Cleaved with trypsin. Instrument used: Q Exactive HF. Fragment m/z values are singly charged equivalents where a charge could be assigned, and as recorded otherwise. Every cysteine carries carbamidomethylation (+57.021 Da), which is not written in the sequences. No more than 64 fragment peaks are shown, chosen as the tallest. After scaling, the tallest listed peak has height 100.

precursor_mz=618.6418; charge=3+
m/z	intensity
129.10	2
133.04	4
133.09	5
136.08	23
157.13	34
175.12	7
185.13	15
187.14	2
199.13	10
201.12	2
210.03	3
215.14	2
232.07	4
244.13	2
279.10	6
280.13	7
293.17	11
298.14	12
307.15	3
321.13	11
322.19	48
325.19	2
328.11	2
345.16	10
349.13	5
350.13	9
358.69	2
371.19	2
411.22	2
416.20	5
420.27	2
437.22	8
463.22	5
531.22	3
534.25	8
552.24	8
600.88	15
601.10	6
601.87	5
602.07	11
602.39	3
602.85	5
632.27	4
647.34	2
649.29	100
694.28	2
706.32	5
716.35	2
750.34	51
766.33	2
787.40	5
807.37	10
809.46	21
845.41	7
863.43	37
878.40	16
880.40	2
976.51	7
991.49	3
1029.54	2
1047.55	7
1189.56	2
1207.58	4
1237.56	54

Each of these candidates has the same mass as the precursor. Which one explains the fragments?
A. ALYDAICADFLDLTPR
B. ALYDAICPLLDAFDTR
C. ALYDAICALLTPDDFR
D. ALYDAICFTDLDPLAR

Candidate C.

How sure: 0.99
Fragment ions:
m/z 133.04: imm. C(cam)
m/z 136.08: imm. Y
m/z 157.13: a2
m/z 175.12: y1
m/z 185.13: b2
m/z 187.14: int(LT-CO)
m/z 215.14: int(LT)
m/z 232.07: int(CA)
m/z 279.10: int(YD)
m/z 322.19: y2
m/z 328.11: int(PDD)
m/z 345.16: int(AIC)
m/z 350.13: int(YDA)
m/z 416.20: int(AICA)
m/z 437.22: y3
m/z 463.22: b4
m/z 534.25: b5
m/z 552.24: y4
m/z 632.27: y5-NH3
m/z 647.34: b6
m/z 649.29: y5
m/z 750.34: y6
m/z 807.37: b7
m/z 845.41: y7-H2O
m/z 863.43: y7
m/z 878.40: b8
m/z 976.51: y8
m/z 991.49: b9
m/z 1029.54: y9-H2O
m/z 1047.55: y9
m/z 1189.56: y10-H2O
m/z 1207.58: y10